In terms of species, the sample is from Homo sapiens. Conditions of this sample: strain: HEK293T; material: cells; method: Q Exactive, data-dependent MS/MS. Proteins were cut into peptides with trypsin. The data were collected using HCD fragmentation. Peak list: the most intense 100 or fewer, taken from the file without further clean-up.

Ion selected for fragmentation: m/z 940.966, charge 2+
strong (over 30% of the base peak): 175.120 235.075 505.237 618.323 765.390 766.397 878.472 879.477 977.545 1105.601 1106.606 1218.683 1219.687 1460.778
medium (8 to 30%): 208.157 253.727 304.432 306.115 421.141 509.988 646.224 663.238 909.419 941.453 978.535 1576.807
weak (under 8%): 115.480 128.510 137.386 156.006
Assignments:
m/z 175.120: y(1)
m/z 505.237: y(4)
m/z 618.323: y(5)
m/z 765.390: y(6)
m/z 878.472: y(7)
m/z 977.545: y(8)
m/z 1105.601: y(9)
m/z 1218.683: y(10)
m/z 1460.778: y(12)
m/z 235.075: b(2)
m/z 306.115: b(3)
m/z 421.141: b(4)
m/z 663.238: b(6)
m/z 646.224: b(6)-NH3
m/z 766.397: y(6) isotope
m/z 879.477: y(7) isotope
m/z 1106.606: y(9) isotope
m/z 1219.687: y(10) isotope
Possible identities:
- M(+15.99)SADNQLQVIFITNDR [0.99]
Mods: oxidation on M1
Elemental formula: C79H129N23O28S
Explained intensity: 85%
Residues the ladder does not order: M1-S2, N5-Q6, T13-D15